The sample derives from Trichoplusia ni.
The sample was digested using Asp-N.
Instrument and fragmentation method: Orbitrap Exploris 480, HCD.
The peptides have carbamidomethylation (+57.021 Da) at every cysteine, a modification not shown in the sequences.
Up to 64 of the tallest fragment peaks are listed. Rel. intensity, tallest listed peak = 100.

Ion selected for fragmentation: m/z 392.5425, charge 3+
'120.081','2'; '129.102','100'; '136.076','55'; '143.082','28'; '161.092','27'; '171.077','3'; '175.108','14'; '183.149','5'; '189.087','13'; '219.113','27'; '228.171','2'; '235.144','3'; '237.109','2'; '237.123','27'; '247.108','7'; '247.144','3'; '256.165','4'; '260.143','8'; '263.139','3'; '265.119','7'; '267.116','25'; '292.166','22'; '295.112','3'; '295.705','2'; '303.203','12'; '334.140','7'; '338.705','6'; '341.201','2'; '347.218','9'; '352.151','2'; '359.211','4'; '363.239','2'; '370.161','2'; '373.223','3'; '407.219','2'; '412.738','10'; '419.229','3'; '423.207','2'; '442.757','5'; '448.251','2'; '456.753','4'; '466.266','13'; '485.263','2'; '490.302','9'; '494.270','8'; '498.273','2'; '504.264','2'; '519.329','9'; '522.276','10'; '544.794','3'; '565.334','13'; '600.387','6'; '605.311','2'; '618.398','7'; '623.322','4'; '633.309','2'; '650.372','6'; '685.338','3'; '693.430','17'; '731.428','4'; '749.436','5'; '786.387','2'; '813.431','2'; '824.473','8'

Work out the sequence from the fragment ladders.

The precursor at m/z 392.5425 with charge 3+ has a neutral mass of 1174.606 Da.

The y series goes from the C-terminus, and its starting value is water plus a proton (19.018):
y 175.108: +156.090 = possibly R, or G + V (order not shown)
y 303.203: +128.095 = K
y 466.266: +163.063 = Y
y 565.334: +99.068 = V
y 693.430: +128.096 = K
y 824.473: +131.043 = M
Between the last y ion and the whole peptide (MH+): 351.14 = an unresolved gap

For the b series, read from the N-terminus and start from a proton (1.007):
b2 189.087: +188.080 = possibly G + M, or S + T (order not shown)
b3 352.151: +163.064 = Y

Partial sequence: [188.080 Da]YMKVYK[156.090 Da].

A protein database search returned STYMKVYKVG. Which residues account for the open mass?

188.080 = ST (calculated 188.080)
156.090 = VG (calculated 156.090)
Whole peptide: calculated 1174.606 Da, measured 1174.606.

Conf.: secure
Ion assignments:
- 136.076: imm. Y
- 161.092: a2+
- 693.430: y6+
- 175.108: y2+
- 565.334: y5+
- 189.087: b2+
- 466.266: y4+
- 303.203: y3+
- 412.738: y7++
- 522.276: YMKV internal
- 490.302: VYKV internal
- 519.329: KVYK internal
- 347.218: y6++
- 494.270: y8++
- 824.473: y7+
- 334.140: b3-H2O+
- 338.705: y6-NH3++
- 359.211: MKV internal
- 544.794: y9++
- 171.077: b2-H2O+
- 423.207: YMK internal
- 352.151: b3+